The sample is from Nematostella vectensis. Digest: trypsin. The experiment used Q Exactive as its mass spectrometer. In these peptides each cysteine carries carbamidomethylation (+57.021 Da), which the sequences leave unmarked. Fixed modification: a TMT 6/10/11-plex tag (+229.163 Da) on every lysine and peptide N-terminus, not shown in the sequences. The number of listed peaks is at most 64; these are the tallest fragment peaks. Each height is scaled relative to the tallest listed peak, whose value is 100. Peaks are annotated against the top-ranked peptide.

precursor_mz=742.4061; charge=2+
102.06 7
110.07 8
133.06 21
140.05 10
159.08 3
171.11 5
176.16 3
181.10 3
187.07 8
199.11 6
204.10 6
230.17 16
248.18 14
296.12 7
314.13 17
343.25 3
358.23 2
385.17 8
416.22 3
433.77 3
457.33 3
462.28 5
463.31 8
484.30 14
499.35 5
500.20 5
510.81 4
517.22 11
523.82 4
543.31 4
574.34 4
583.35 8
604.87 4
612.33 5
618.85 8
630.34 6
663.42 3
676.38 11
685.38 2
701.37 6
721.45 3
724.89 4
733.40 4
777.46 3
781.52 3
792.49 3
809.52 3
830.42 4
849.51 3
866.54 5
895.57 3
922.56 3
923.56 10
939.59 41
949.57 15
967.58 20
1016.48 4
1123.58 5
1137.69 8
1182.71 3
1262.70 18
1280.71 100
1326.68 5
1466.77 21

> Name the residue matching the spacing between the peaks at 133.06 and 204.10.
The two peaks differ by 71.04; this matches alanine (A), residue mass 71.04.

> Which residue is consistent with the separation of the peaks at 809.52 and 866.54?
The gap is 57.02, which matches glycine (G), residue mass 57.02.

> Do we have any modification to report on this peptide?
Negative.

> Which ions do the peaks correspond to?
  1280.71 b11+
  939.59 a8+
  133.06 y1+
  967.58 b8+
  1262.70 b11-H2O+
  314.13 internal-PTD
  230.17 cleaved tag
  949.57 b8-H2O+
  484.30 b8++
  676.38 b12++
  517.22 y5+
  385.17 internal-PTDA
  583.35 b10++
  187.07 y2-NH3+
  296.12 internal-PTD-H2O
  204.10 y2+
  199.11 internal-TP
  866.54 b7+
  171.11 internal-TP-CO
  499.35 b2+
  500.20 y5-NH3+
  733.40 precursor-H2O++
  523.82 b9-H2O++
  574.34 b10-H2O++
  433.77 b7++
  849.51 b7-NH3+
  721.45 b5-NH3+
  809.52 b6+
  159.08 internal-GT
  181.10 internal-TP-H2O
  792.49 b6-NH3+
  781.52 a6+
  343.25 b1+

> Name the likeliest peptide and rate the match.
LRPAAAGTPTDAN
Posterior probability: 0.99

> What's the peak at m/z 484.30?
The annotation at m/z 484.30 is b8++, which stands for the first 8 residues (LRPAAAGT), charge 2+.